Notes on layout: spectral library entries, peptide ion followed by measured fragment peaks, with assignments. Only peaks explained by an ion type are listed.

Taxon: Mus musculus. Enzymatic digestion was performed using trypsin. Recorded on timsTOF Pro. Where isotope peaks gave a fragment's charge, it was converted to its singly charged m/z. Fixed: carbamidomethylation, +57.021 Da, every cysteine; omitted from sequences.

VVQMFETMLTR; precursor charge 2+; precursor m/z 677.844
[327.199,142] = b3
[520.286,179] = y4
[621.341,119] = y5
[750.389,374] = y6
[880.435,106] = y7-17
[897.440,1000] = y7
[1028.491,749] = y8
[1139.525,347] = y9-17
[1156.554,448] = y9
Confidence: very high

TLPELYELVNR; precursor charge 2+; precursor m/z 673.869
[227.101,39] = PE internal
[289.158,39] = y2
[340.184,95] = LPE internal
[406.195,26] = ELY internal
[423.222,50] = b4-18
[501.311,160] = y4
[630.355,241] = y5
[632.288,186] = PELYE internal
[793.421,554] = y6
[906.505,579] = y7
[1017.543,36] = y8-18
[1035.550,231] = y8
[1132.601,1000] = y9
Confidence: very high

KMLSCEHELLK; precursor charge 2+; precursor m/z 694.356
[355.212,64] = b3-18
[373.222,99] = b3
[373.278,79] = y3
[502.320,121] = y4
[514.168,70] = SCEH internal
[556.180,93] = CEHE internal
[621.307,100] = b10(2+)
[639.380,226] = y5
[749.327,155] = b6
[768.421,123] = y6
[858.393,174] = a7
[886.386,312] = b7
[928.452,234] = y7
[987.434,187] = a8
[998.402,118] = b8-17
[1015.429,573] = b8
[1015.484,540] = y8
[1100.517,204] = a9
[1110.554,87] = y9-18
[1128.514,417] = b9
[1128.568,631] = y9
[1213.599,65] = a10
[1241.599,98] = b10
[1259.609,372] = y10
[1387.703,1000] = precursor
Confidence: very high